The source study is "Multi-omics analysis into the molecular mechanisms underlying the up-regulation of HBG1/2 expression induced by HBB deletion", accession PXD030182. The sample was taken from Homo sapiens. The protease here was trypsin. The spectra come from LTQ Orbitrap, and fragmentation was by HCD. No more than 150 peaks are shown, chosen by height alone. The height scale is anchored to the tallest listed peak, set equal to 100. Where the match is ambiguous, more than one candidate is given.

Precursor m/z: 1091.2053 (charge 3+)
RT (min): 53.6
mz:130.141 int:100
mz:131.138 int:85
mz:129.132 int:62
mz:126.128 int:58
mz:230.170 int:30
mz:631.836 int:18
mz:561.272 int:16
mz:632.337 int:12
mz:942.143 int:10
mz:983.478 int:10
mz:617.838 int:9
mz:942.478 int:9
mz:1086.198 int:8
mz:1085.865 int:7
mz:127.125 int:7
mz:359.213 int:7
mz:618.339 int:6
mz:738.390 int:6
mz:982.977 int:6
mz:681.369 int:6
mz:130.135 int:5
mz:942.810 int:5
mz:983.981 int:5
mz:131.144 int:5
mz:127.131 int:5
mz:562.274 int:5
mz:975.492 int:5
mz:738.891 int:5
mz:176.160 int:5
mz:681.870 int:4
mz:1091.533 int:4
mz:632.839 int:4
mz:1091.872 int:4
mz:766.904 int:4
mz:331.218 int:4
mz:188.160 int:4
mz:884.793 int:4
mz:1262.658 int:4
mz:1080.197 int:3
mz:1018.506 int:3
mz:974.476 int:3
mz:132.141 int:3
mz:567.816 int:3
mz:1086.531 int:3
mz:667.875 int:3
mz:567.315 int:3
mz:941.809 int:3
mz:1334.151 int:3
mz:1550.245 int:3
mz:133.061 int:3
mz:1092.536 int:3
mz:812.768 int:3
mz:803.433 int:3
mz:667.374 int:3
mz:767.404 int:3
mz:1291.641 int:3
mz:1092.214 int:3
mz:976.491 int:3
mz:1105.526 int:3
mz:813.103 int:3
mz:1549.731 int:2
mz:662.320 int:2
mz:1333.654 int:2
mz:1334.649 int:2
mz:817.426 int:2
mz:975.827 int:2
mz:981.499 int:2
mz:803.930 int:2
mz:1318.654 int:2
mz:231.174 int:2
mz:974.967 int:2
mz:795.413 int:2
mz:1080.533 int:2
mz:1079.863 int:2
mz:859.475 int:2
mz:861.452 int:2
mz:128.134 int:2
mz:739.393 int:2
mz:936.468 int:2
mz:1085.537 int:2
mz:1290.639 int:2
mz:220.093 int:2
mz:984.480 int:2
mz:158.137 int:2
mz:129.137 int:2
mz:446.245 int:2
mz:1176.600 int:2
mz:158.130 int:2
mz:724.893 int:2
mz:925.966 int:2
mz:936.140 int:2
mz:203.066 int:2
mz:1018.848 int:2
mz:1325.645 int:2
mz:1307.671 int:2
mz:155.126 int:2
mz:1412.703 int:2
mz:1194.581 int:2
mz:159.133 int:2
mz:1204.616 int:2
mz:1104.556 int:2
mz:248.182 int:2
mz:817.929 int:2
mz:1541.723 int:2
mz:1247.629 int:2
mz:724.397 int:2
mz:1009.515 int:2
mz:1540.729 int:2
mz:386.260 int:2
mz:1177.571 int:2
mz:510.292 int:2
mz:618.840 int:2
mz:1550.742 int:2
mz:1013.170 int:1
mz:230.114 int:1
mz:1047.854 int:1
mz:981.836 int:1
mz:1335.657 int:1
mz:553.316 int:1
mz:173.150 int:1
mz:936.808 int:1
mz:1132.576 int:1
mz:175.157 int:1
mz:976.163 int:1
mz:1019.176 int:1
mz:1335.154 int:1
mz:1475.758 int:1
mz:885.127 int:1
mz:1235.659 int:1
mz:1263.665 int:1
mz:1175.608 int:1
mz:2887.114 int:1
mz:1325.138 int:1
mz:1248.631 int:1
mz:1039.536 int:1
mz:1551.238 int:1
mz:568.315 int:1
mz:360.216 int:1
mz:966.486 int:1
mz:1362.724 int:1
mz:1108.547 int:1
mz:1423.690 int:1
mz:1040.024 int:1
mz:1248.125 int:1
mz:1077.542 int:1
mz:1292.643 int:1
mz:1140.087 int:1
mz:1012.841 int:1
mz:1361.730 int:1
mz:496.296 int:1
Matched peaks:
ion	m/z
y1	133.06
y2	220.09
y9	1194.58
y10	1307.67
b1	359.21
b2	446.25
b3	561.27
b4	662.32
b5²⁺	510.29
b6²⁺	567.32
b7	1262.66
b7²⁺	631.84
b8	1361.73
b8²⁺	681.37
b9²⁺	738.39
b10²⁺	766.90
b11²⁺	817.43
b14²⁺	982.98
y2-NH3	203.07
y10-NH3	1290.64
a1	331.22
prec-NH3³⁺	1085.54
intact tag	230.17
reporter	126.13
reporter	127.13
reporter	127.13
reporter	128.13
reporter	129.13
reporter	129.14
reporter	130.14
reporter	130.14
reporter	131.14
reporter	131.14
reporter M+1	132.14
intact tag M+1	231.17
b1 M+1	360.22
b3 M+1	562.27
b6²⁺ M+1	567.82
b6²⁺ M+2	568.32
b7²⁺ M+1	632.34
b7²⁺ M+2	632.84
b8²⁺ M+1	681.87
b9²⁺ M+1	738.89
b9²⁺ M+2	739.39
b10²⁺ M+1	767.40
b11²⁺ M+1	817.93
b14²⁺ M+1	983.48
b14²⁺ M+2	983.98
b14²⁺ M+3	984.48
prec-NH3³⁺ M+1	1085.87
prec-NH3³⁺ M+2	1086.20
prec-NH3³⁺ M+3	1086.53
b7 M+1	1263.67
y10-NH3 M+1	1291.64
y10-NH3 M+2	1292.64
b8 M+1	1362.72
Call: (tmt)-ESDTK(tmt)NEVNGTSEDIK(tmt)SEGDTQSN
ID confidence: 99%
Modifications: a TMT 6/10/11-plex tag on the N-terminus, a TMT 6/10/11-plex tag on K5 and a TMT 6/10/11-plex tag on K16; Chemical formula: C124[13C]12H222N33[15N]3O56; Calculated mass: 3270.5944 Da; Precursor error: -0.1 ppm; Matched intensity: 71%; Bond coverage: 15 of 23; Protein match: Luc7-like protein 3 (LUC7L3, O95232); Species: Homo sapiens; Neutral mass: 3270.594 Da